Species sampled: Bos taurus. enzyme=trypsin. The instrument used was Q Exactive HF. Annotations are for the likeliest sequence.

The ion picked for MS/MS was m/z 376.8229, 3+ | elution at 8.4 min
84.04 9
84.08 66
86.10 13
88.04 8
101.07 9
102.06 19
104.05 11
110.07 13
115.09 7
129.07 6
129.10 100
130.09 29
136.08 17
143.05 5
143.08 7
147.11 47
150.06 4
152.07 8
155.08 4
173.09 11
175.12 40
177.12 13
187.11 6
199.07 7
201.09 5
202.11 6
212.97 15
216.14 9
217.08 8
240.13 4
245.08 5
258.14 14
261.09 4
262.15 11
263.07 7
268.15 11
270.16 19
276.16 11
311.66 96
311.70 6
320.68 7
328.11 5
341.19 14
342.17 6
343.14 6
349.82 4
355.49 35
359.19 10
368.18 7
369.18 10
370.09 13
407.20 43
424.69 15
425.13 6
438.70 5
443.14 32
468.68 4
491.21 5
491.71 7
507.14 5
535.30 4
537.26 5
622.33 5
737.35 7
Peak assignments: 147.11 is y1 +K, 276.16 is y2 +E, 407.20 is y3 +M, 268.15 is y4 2+ +K, 622.33 is y5 +S, 311.66 is y5 2+, 737.35 is y6 +D, 369.18 is y6 2+, 491.21 is y8 2+ +DE, 263.07 is b2 +M(ox)D, 507.14 is b4 +ED, 129.10 is y1-H2O, 130.09 is y1-NH3, 258.14 is y2-H2O, 424.69 is y7-H2O 2+, 199.07 is b2-CH4SO, 328.11 is b3-CH4SO, 443.14 is b4-CH4SO, 355.49 is p-CH4SO 3+, 84.04 is imm(E-H2O), 84.08 is imm(K-NH3), 88.04 is imm(D), 102.06 is imm(E), 104.05 is imm(M)
Putative peptide: M(ox)DEDSKMEK, 0.99
Modified residues: oxidation on M1; Monoisotopic mass: 1127.4475 Da; Mass error: -0.5 ppm; Bonds covered: 8 of 8; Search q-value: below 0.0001; Source protein: Short/branched chain specific acyl-CoA dehydrogenase, mitochondrial (ACADSB, Q5EAD4); Position in protein: 83-91; Neutral mass: 1127.447 Da